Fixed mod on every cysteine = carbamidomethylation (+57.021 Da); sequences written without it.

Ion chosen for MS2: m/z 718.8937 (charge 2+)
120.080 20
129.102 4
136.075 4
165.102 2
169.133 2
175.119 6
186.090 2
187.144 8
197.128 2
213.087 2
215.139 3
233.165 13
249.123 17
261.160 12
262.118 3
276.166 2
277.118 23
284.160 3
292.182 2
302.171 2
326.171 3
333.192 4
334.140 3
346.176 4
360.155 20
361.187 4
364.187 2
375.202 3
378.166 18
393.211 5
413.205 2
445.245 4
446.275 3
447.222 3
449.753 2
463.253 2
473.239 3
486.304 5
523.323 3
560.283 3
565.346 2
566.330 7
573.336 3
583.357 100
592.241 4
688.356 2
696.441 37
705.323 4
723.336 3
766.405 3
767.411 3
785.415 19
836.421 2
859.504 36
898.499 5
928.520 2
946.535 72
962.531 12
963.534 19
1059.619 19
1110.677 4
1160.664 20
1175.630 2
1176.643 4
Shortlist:
* FETLSYLPPLTR | very high
Bond coverage: 9 of 11
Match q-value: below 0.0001
Order not shown by the fragments: F1-E2, P9-L10
Matched peaks: 175.119 y1, 276.166 y2, 486.304 y4, 583.357 y5, 696.441 y6, 859.504 y7, 946.535 y8, 1059.619 y9, 1160.664 y10, 277.118 b2, 378.166 b3, 565.346 y5-H2O, 566.330 y5-NH3, 928.520 y8-H2O, 360.155 b3-H2O, 473.239 b4-H2O, 723.336 b6-H2O, 836.421 b7-H2O, 249.123 a2, 187.144 internal-TL-CO, 197.128 internal-TL-H2O, 215.139 internal-TL, 284.160 internal-TLS-H2O, 302.171 internal-TLS, 346.176 internal-LSY-H2O, 364.187 internal-LSY, 120.080 immonium F, 136.075 immonium Y

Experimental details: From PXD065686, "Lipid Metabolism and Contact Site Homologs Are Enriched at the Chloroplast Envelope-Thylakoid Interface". Species: Lathyrus oleraceus. Sample conditions: material: chloroplast membrane fraction; extract: sucrose gradient membrane fraction, in-gel tryptic digest. The protease used was trypsin. MS/MS acquired on Orbitrap Eclipse.